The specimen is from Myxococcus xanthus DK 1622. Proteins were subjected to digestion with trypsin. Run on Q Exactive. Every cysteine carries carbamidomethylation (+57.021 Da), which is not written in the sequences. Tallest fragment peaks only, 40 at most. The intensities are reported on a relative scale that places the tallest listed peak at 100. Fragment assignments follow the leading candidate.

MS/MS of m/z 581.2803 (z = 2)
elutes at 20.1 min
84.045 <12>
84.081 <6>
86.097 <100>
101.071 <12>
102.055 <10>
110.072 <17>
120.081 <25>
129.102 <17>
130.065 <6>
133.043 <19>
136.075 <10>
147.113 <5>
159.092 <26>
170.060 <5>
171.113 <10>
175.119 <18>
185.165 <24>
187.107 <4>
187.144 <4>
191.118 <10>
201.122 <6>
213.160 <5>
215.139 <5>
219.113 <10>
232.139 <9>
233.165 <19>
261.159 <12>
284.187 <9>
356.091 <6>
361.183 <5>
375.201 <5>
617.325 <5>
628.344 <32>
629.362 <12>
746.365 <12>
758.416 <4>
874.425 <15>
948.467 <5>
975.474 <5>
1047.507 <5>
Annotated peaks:
175.12 y1+
375.20 y3+
617.33 y5+
746.37 y6+
874.43 y7+
975.47 y8+
84.05 imm. E-H2O
86.10 imm. L/I
101.07 imm. Q
102.06 imm. E
159.09 imm. W
Hits:
1. WTQEELAER - 0.99
Modified residues: none | Elemental formula: C50H76N14O18 | Monoisotopic mass: 1160.5462 Da | Precursor mass error: -0.1 ppm | Share of listed intensity explained: 42% | Cleavages seen: 6 of 8 | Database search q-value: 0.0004 | Source protein: Transcriptional regulator (MXAN_2709, Q1D8U7) | Species: Myxococcus xanthus | Observed mass: 1160.546 Da | Order not fixed by the main ion series: E5-L6, A7-E8